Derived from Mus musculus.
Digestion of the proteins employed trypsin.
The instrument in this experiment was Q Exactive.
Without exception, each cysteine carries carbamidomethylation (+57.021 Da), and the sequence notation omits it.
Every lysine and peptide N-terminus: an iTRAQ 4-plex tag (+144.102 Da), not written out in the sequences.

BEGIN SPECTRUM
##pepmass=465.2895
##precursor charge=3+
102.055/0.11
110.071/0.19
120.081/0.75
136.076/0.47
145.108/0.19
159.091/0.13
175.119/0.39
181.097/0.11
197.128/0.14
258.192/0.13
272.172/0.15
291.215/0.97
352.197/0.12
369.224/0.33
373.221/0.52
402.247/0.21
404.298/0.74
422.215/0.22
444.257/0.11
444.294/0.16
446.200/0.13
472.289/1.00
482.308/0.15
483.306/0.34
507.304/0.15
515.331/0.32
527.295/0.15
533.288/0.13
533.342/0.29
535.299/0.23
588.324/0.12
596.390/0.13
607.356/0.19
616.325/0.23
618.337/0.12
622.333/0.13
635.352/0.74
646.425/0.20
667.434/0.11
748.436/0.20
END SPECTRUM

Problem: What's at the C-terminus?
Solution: Lysine (K).

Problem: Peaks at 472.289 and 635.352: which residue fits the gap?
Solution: Subtraction gives 163.063, which matches the residue mass of tyrosine (Y) (163.063).

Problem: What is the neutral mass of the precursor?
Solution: By the relation M = (m/z − 1.00728) × 3, M is 1392.847 Da.

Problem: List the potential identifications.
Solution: VEVYLLELK (prob. 0.99)

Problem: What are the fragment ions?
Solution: b3 at 472.289, y1 at 291.215, y2 at 404.298, b4 at 635.352, b2 at 373.221, imm(Y) at 136.076, y3-H2O at 515.331, y3 at 533.342, y4 at 646.425, b5 at 748.436, whole tag at 145.108, a4 at 607.356, a3 at 444.294, imm(E) at 102.055

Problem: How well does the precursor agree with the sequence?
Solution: Taking 465.2897 as the calculated m/z, the error equals -0.4 ppm.

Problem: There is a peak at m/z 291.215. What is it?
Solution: m/z 291.215 corresponds to y1, i.e. the last residue (K), charge 1+.

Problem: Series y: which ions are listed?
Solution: y1, y2, y3 and y4.

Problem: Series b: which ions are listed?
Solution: b2, b3, b4 and b5.